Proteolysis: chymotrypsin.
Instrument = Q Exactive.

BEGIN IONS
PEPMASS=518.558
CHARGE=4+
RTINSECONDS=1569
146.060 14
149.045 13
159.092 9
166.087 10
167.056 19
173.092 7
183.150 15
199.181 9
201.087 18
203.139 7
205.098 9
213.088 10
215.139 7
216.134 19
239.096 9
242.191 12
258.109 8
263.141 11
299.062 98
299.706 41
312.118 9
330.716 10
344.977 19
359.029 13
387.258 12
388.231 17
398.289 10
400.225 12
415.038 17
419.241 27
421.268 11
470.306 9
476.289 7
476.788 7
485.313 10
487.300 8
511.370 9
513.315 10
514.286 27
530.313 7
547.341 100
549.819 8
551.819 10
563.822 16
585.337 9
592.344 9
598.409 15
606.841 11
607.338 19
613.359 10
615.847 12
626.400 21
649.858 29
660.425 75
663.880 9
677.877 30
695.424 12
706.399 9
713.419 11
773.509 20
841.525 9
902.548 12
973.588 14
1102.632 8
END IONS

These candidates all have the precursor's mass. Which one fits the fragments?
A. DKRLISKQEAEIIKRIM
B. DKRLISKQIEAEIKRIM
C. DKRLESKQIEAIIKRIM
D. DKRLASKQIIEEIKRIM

Final answer: A, DKRLISKQEAEIIKRIM. Count of matched b and y ions: 21 for A, 15 for B, 14 for C and 8 for D.

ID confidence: secure
Assigned peaks:
173.092  EA-CO internal
201.087  EA internal
216.134  a(2)
258.109  QE internal
263.141  y(2)
330.716  y(5)^2
387.258  y(6)^2
398.289  KRL internal
419.241  y(3)
421.268  b(7)^2
470.306  RLIS internal
476.289  b(8)-H2O^2
476.788  b(8)-NH3^2
487.300  y(8)^2
511.370  KRLI internal
513.315  b(4)
530.313  y(4)-NH3
547.341  y(4)
549.819  b(9)^2
551.819  y(9)^2
585.337  b(10)^2
598.409  a(5)
606.841  y(10)-H2O^2
607.338  y(10)-NH3^2
615.847  y(10)^2
626.400  b(5)
649.858  b(11)^2
660.425  y(5)
695.424  b(6)-H2O
706.399  b(12)^2
773.509  y(6)
841.525  b(7)
902.548  y(7)
973.588  y(8)
1102.632  y(9)